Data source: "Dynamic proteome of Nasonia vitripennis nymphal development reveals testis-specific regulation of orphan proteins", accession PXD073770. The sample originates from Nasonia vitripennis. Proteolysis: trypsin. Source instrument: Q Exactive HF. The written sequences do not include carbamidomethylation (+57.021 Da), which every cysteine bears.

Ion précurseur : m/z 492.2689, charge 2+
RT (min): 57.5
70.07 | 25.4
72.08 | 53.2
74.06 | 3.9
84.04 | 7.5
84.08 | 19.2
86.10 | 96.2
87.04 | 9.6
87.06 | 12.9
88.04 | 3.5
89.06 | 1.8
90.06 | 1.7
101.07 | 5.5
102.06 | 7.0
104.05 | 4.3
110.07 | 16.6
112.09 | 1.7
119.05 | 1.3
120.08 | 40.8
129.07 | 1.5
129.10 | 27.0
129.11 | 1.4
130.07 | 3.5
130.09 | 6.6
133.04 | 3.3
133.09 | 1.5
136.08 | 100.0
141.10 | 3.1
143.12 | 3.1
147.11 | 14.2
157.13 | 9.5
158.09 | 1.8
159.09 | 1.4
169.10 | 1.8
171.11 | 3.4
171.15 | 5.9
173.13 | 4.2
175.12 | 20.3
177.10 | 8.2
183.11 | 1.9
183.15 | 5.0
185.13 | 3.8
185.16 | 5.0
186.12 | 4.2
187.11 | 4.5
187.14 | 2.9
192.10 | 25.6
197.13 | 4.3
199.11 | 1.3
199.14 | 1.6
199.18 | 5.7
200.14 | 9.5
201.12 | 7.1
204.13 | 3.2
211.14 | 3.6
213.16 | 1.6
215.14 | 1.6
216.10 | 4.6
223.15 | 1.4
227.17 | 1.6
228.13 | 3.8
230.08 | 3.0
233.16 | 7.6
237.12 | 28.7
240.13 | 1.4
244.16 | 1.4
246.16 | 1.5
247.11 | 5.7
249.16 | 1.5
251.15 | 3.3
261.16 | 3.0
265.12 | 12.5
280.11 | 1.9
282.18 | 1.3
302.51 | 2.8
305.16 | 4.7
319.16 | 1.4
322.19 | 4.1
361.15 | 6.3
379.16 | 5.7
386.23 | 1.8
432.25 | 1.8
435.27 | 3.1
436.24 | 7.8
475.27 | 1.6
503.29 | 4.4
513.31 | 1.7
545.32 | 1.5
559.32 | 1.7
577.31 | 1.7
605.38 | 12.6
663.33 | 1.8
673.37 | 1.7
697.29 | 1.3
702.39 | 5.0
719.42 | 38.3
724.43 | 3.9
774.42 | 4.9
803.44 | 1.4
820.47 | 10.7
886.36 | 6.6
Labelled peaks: {"175.12": "y1 +R", "322.19": "y2 +F", "435.27": "y3 +L", "605.38": "y5 +IG", "719.42": "y6 +N", "820.47": "y7 +T", "265.12": "b2 +YT", "379.16": "b3 +N", "158.09": "y1-NH3", "305.16": "y2-NH3", "475.27": "y4-NH3", "702.39": "y6-NH3", "803.44": "y7-NH3", "247.11": "b2-H2O", "361.15": "b3-H2O", "237.12": "a2", "143.12": "internal IG-CO", "171.11": "internal IG", "200.14": "internal NI-CO", "216.10": "internal TN", "228.13": "internal NI", "233.16": "internal LF-CO", "261.16": "internal LF", "74.06": "imm(T)", "86.10": "imm(L/I)", "87.06": "imm(N)", "112.09": "imm(R-NH3)", "120.08": "imm(F)", "129.11": "imm(R)", "136.08": "imm(Y)"}
Possible sequences:
- YTNIGLFR, 99%
Mods: none; Molecular formula: C46H70N12O12; Calculated mass: 982.5236 Da; Intensity explained: 53%; Cleavages seen: 6 of 7; Source protein: G domain-containing protein (107980959, A0A7M7J2Y3); Location: 256-263; Precursor neutral mass: 982.523 Da; Residues the ladder does not order: I4-G5